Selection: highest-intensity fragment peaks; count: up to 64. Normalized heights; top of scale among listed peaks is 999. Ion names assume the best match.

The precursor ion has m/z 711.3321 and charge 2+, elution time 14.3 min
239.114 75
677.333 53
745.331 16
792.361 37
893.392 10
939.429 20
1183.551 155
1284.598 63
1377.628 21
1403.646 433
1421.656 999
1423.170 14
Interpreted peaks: 893.392: y7; 1421.656: prec
Peptide call: AGTEAVC[Carbamidomethyl]LVC[Carbamidomethyl]DAR (prob. 60%)

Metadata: The material is from Akkermansia muciniphila ATCC BAA-835. Sample details: strain: ATCC BAA-835; treatment: monoculture; medium: BHI base medium; material: cell pellet; time: 24 h. Enzymatic digestion was performed using trypsin. The instrument in this experiment was timsTOF Pro.